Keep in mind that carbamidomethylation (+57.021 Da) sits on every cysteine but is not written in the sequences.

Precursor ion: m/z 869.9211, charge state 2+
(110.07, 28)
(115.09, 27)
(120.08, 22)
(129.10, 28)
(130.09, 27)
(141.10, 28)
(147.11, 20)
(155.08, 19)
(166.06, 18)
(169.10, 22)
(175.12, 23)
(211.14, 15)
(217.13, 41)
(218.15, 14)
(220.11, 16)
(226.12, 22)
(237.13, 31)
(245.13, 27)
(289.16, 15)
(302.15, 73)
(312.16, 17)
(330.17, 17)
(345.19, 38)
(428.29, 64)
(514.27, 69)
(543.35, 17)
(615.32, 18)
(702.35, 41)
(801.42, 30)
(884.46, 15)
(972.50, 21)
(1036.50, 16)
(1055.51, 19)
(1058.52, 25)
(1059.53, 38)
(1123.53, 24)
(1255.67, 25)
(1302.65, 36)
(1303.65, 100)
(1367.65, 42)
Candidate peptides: {"FGPAPFSSM(+15.99)VSTPQNR": "90%"}
Theoretical neutral mass: 1737.8145 Da | Share of listed intensity explained: 33% | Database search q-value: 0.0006 | Protein match: Chitinase-like protein 4 (Chil4, Q91Z98) | Residues: 101-116 | Taxon: Mus musculus | Observed mass: 1737.828 Da
Matched peaks: 175.12 = y1, 289.16 = y2, 514.27 = y4, 615.32 = y5, 702.35 = y6, 801.42 = y7, 302.15 = b3, 884.46 = y8-CH4SO, 1058.52 = y10-CH4SO, 1302.65 = y12-CH4SO, 226.12 = int. GPA, 120.08 = F immonium

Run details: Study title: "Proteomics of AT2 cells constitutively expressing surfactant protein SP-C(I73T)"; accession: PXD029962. The material is from Mus musculus. The sample: strain: C57BL/6J; material: isolated lung alveolar type 2 cells; genotype: Sftpc I73T knock-in (I73T/CreERT). The proteins underwent trypsin digestion. Data were collected with HCD fragmentation on Q Exactive HF.